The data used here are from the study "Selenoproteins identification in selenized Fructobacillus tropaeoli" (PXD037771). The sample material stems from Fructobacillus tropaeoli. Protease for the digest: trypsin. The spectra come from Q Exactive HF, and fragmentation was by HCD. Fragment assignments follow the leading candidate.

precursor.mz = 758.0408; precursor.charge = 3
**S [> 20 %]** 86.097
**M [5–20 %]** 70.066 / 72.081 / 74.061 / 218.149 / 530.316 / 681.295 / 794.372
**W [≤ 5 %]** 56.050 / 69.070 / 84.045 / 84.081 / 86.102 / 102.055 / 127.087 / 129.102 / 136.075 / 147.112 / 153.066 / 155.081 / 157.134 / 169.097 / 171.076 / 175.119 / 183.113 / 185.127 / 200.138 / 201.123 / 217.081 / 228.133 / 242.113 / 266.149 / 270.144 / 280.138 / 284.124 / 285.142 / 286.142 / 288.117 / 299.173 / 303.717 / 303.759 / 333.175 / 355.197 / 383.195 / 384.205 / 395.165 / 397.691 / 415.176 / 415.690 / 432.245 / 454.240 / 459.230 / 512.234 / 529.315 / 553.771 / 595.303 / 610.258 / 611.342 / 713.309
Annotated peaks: {"y1+ +K": 147.11, "y1++": 74.06, "y2+ +A": 218.15, "y3+ +D": 333.18, "y4+ +V": 432.25, "y5+ +Y": 595.30, "y10++": 553.77, "b3+ +AAH": 280.14, "b4+ +D": 395.17, "b7+ +SGA": 610.26, "b8+ +A": 681.30, "b9+ +I": 794.37, "b9++": 397.69, "b10++ +I": 454.24, "y1-H2O+": 129.10, "y2-H2O+": 200.14, "y2-NH3+": 201.12, "PG-CO internal": 127.09, "PG internal": 155.08, "AI-CO internal": 157.13, "AP internal": 169.10, "AI internal": 185.13, "TAP internal": 270.14, "PGE internal": 284.12, "GEV internal": 286.14, "PGEVE internal": 512.23, "immonium P": 70.07, "immonium V": 72.08, "immonium E-H2O": 84.05, "immonium K-NH3": 84.08, "immonium L/I": 86.10, "immonium E": 102.06, "immonium Y": 136.08}
Rank 1: AAHDSGAAIISTAPGEVEYVDAK (almost certain, 99%)
Chemical formula: C98H154N26O36 | Error: -0.6 ppm | Explained intensity: 75% | Bonds covered: 12 of 22 | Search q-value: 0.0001 | Source protein: DNA-directed RNA polymerase subunit beta (rpoB, A0A3F3HHE0) | Protein's organism: Fructobacillus tropaeoli | Neutral mass: 2271.101 Da | Order not shown by the fragments: A1-H3, S5-A7, S11-A13, P14-E18